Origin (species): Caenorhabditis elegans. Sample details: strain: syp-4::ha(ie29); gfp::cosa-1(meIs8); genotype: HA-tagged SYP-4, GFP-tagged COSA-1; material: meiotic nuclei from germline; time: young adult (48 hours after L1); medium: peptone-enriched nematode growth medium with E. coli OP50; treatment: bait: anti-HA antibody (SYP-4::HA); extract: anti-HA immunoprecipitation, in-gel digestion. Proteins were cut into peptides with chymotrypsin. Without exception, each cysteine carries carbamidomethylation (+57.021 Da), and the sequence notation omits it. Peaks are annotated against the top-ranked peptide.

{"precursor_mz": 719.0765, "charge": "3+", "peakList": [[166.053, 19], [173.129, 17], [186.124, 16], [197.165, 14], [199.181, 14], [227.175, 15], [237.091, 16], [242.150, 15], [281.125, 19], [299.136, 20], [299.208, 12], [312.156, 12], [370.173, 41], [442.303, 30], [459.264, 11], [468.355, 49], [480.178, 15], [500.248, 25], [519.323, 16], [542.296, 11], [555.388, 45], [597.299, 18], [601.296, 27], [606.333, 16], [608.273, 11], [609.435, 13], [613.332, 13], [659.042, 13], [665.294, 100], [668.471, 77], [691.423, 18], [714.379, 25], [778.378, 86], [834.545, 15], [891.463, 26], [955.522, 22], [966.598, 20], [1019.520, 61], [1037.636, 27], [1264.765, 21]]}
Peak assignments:
166.053	y1
237.091	y2
480.178	y5
608.273	y6
665.294	y7
778.378	y8
891.463	y9
1019.520	y11
442.303	b4
555.388	b5
668.471	b6
966.598	b9
1037.636	b10
519.323	b10^2
1264.765	b13
601.296	y7-CH4SO
714.379	y8-CH4SO
955.522	y11-CH4SO
834.545	b8-H2O
173.129	a2
186.124	int GK
199.181	int IL-CO
227.175	int IL
242.150	int GAI
281.125	int PSN-H2O
299.136	int PSN
299.208	int IGK
370.173	int PSNA
468.355	int IKIL
Top hit: SIKILIPSNAVGAIIGKGGEAM(ox) (confident)
PTMs: oxidation on M22; Chemical formula: C95H167N25O29S; Calculated monoisotopic mass: 2154.2082 Da; Precursor error: -0.3 ppm; Explained intensity: 84%; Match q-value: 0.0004; Taxon: Caenorhabditis elegans; Precursor neutral mass: 2154.208 Da; Order not fixed by the main ion series: S1-I4, P7-N9, G12-A13, G18-E20